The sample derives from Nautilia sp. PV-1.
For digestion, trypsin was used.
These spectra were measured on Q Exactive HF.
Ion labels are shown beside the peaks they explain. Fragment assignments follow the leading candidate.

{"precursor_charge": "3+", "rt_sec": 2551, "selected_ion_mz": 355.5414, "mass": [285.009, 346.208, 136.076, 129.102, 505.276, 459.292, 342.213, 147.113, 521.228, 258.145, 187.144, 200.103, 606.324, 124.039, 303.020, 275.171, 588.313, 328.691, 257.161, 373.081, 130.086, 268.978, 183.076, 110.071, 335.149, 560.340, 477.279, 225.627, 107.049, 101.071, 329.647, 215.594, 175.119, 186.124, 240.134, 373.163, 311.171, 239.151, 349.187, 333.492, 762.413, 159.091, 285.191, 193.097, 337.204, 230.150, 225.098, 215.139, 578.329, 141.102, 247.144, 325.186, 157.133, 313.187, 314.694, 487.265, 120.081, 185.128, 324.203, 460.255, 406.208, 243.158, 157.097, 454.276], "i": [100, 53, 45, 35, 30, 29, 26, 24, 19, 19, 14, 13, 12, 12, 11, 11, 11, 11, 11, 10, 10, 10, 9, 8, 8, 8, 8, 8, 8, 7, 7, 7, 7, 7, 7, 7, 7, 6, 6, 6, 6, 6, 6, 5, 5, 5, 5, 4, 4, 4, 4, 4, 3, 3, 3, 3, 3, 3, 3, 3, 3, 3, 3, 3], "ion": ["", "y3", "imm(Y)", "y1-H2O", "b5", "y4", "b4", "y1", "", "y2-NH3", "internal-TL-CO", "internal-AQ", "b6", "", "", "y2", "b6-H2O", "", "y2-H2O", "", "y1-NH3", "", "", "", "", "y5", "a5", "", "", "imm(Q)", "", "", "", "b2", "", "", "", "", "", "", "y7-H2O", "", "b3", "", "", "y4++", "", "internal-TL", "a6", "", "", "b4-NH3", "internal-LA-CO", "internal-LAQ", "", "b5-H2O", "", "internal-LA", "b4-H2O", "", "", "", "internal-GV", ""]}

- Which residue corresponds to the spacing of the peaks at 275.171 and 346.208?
  The residue matching the gap of 71.037 is alanine (A), residue mass 71.037.

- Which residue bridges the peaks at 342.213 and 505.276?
  Measured gap 163.063 versus residue mass 163.063: a match to tyrosine (Y).

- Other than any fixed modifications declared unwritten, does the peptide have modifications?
  No modification to report.

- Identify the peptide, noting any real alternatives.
  KGVGYTLAQK
Conf.: very high

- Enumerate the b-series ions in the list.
  b2, b3, b4, b5 and b6.

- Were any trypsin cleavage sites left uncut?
  1 skipped, after K1.

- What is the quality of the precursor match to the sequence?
  m/z calculated: 355.5415. Resulting error: -0.2 ppm.

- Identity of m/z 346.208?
  The peak at m/z 346.208 belongs to y3, i.e. the last 3 residues (AQK), charge 1+.